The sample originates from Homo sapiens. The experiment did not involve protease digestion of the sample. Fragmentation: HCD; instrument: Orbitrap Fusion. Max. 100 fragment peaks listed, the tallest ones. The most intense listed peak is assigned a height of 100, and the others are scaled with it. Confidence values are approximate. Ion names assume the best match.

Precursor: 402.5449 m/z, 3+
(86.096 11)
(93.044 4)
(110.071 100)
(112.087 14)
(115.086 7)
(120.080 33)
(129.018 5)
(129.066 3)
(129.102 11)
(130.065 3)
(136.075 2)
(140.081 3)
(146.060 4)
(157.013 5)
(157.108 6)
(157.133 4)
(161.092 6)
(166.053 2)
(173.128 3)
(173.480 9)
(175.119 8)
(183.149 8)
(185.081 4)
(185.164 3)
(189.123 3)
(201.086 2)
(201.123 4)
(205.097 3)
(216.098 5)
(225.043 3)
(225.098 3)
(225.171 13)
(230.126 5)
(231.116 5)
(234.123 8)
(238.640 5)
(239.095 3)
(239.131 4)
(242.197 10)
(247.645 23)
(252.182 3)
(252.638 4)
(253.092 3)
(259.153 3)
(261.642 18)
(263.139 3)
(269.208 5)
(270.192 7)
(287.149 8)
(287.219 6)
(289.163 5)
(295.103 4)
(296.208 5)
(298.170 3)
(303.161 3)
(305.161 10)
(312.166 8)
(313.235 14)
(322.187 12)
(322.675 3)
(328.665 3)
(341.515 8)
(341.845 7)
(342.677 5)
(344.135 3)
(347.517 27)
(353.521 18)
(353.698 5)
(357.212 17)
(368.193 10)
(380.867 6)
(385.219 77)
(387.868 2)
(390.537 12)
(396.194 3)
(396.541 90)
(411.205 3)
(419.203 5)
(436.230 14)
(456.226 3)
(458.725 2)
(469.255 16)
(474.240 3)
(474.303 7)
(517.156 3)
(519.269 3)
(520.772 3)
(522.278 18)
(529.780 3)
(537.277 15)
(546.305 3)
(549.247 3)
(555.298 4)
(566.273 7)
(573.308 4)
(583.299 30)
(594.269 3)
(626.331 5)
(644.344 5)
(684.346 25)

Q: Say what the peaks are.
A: 322.19 is y2+ | 469.26 is y3+ | 583.30 is y4+ | 684.35 is y5+ | 342.68 is y5++ | 411.21 is y6++ | 270.19 is b2+ | 385.22 is b3+ | 522.28 is b4+ | 261.64 is b4++ | 312.17 is b5++ | 520.77 is b8++ | 305.16 is y2-NH3+ | 566.27 is y4-NH3+ | 252.18 is b2-H2O+ | 368.19 is b3-NH3+ | 252.64 is b4-H2O++ | 303.16 is b5-H2O++ | 242.20 is a2+ | 396.54 is p-H2O+++ | 216.10 is internal-TN | 225.10 is internal-DH-CO | 253.09 is internal-DH | 519.27 is internal-TNFR | 86.10 is immonium L/I | 110.07 is immonium H | 112.09 is immonium R-NH3 | 120.08 is immonium F

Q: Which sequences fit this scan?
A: RLDHTNFRF
Certainty: 99%

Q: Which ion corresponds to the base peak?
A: The annotation at m/z 110.071 is immonium H, which stands for the immonium ion of histidine.

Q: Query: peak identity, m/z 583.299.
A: m/z 583.299 is due to y4+, that is, the last 4 residues (NFRF), charge 1+.

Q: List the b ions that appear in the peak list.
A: b2, b3, b4, b5 and b8.

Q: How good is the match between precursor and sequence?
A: The computed m/z is 402.5440; the error is therefore +2.3 ppm.